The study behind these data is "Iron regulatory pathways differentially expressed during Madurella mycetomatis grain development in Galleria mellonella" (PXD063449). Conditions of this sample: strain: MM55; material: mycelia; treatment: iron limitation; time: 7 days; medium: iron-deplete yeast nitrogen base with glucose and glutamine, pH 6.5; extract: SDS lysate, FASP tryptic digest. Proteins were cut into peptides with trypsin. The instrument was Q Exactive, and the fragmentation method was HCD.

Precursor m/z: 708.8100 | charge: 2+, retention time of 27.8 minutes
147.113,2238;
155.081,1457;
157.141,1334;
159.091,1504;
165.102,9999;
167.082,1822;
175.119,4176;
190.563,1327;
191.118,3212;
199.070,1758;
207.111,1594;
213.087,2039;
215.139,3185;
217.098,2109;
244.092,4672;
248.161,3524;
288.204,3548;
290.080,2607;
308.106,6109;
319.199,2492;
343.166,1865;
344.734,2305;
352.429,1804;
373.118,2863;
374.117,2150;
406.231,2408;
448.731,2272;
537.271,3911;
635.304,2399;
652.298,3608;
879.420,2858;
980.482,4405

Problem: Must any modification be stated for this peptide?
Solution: Affirmative: carbamidomethylation on C2.

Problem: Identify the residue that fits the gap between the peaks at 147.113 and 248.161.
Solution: The observed gap, 101.048, agrees with the residue mass of threonine (T), 101.048.

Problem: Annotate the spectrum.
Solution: {"y1": 147.113, "y2": 248.161, "b2": 308.106, "y3": 319.199, "y4": 406.231, "y5": 537.271, "y6": 652.298, "y8": 879.420, "y9": 980.482}

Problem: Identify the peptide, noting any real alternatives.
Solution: FC[Carbamidomethyl]ETVQDMSATK
Est. probability: 99%
Other possibilities: n/a

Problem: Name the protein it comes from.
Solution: Pre-mRNA-splicing factor cwf10 (MMYC01_209202, A0A175VPY2), residues 678 to 689; the same sequence is also encoded elsewhere (other genes: 1).

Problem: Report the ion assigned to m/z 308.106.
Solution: The m/z 308.106 peak is b2, meaning the first 2 residues (FC), charge 1+.